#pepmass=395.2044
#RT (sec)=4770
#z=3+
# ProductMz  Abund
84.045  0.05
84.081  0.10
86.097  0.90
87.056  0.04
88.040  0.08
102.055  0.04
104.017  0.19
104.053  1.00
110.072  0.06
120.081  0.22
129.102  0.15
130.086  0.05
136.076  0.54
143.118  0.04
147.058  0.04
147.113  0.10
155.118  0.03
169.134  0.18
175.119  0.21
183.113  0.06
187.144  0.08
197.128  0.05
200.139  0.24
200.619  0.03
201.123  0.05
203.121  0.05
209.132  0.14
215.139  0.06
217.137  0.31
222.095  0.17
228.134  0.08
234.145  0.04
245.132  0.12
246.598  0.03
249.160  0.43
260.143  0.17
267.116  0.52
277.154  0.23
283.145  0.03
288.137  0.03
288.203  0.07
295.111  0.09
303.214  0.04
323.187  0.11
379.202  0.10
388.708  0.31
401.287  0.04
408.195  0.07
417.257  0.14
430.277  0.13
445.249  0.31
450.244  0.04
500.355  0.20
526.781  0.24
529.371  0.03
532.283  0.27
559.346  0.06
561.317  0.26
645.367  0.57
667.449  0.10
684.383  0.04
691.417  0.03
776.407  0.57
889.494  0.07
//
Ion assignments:
84.081: Imm-K-NH3
86.097: Imm-L/I
87.056: Imm-N
88.040: Imm-D
104.053: Imm-M
136.076: Imm-Y
175.119: y(1)
200.619: y(3)-NH3++
209.132: y(3)++
217.137: internal LM-CO
245.132: internal LM
249.160: internal YL-CO
267.116: a(2)
277.154: internal YL
295.111: b(2)
303.214: y(2)
323.187: y(5)++
388.708: y(6)++
408.195: b(3)
417.257: y(3)
445.249: y(7)++
526.781: y(8)++
532.283: y(4)
645.367: y(5)
776.407: y(6)
889.494: y(7)
Best candidate: MYLMLDNKR, probability 0.99
Theoretical neutral mass: 1182.5889 Da | Precursor mass error: +2.1 ppm | Intensity explained: 69% | Backbone bonds with an ion: 8 of 8 | Protein's organism: Homo sapiens | Observed mass: 1182.591 Da | Stretches of unproven order: none

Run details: Species of origin: Homo sapiens. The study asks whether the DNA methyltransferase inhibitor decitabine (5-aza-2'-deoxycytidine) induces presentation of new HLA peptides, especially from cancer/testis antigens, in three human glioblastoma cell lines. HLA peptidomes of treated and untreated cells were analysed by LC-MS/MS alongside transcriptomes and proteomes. Experimental condition: material: glioblastoma cell line cells. The technique used to fragment the peptides was HCD.